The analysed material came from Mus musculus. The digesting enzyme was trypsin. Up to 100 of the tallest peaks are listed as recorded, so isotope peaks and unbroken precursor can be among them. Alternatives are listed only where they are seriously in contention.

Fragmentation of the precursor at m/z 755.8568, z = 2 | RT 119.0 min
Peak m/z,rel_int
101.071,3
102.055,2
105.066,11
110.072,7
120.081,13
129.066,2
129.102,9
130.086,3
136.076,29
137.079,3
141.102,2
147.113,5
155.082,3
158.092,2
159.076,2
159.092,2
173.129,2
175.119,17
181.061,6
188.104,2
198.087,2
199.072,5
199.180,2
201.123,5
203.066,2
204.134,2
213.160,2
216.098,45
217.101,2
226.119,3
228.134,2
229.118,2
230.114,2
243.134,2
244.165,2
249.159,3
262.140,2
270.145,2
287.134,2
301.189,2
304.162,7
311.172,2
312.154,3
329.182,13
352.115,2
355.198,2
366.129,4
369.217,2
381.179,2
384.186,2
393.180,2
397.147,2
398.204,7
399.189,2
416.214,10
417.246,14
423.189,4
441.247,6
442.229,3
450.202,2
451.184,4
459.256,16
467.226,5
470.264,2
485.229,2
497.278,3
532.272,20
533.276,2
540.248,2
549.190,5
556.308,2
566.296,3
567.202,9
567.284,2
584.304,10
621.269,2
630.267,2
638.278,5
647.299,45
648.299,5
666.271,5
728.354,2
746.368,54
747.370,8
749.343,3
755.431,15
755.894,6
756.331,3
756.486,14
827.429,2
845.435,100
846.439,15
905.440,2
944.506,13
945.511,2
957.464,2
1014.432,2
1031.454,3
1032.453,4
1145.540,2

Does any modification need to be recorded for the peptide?
Yes. Mods: trioxidation on C5.

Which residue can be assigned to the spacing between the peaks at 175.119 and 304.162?
The gap equals 129.043 and corresponds to glutamate (E), which has a residue mass of 129.043.

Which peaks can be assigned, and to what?
845.435 = y7, 746.368 = y6, 216.098 = b2, 647.299 = y5, 532.272 = y4, 175.119 = y1, 846.439 = y7 13C, 417.246 = y3, 944.506 = y8, 329.182 = b3, 416.214 = b4, 747.370 = y6 13C, 304.162 = y2, 398.204 = b4-H2O, 666.271 = b6, 201.123 = internal-LS, 648.299 = y5 13C, 638.278 = a6, 199.072 = b2-NH3, 451.184 = internal-LSC[Trioxidation]V, 101.071 = imm Q, 312.154 = b3-NH3, 102.055 = imm E, 173.129 = internal-LS-CO, 352.115 = internal-LSC[Trioxidation], 198.087 = b2-H2O, 945.511 = y8 13C, 287.134 = y2-NH3, 630.267 = y5-NH3, 301.189 = a3, 827.429 = y7-H2O, 311.172 = b3-H2O, 533.276 = y4 13C, 188.104 = a2, 229.118 = internal-DI, 728.354 = y6-H2O, 399.189 = b4-NH3, 217.101 = b2 13C, 158.092 = y1-NH3, 243.134 = internal-IE

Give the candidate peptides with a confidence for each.
- SQLSC[Trioxidation]VVVDDIER, strong, 90%